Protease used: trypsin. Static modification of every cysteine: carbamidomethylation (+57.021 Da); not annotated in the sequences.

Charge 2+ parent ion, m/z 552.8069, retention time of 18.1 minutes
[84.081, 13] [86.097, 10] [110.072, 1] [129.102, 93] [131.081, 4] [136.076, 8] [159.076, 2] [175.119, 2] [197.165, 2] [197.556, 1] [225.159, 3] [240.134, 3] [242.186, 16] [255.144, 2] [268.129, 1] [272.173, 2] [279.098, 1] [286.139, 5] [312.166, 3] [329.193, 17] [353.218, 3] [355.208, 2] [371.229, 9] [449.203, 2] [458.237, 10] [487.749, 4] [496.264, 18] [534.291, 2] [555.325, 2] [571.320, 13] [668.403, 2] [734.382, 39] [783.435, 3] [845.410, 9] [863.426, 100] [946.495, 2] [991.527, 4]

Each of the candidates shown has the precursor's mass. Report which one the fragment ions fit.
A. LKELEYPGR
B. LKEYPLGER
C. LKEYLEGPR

(C)

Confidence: 99%
Annotation: imm. K-NH3 = 84.081, imm. L/I = 86.097, imm. Y = 136.076, y1 = 175.119, b2-NH3 = 225.159, b2 = 242.186, y2-NH3 = 255.144, y2 = 272.173, y3-NH3 = 312.166, y3 = 329.193, b3-H2O = 353.218, b3 = 371.229, y4 = 458.237, y8-NH3++ = 487.749, y8++ = 496.264, b4 = 534.291, y5 = 571.320, y6 = 734.382, y7-H2O = 845.410, y7 = 863.426, y8 = 991.527
Apparently also in the isolation window: SAYDLTVHAK (2+, m/z 552.79): b2 = 159.076, y3 = 355.208, y5 = 555.325, y7 = 783.435, y8 = 946.495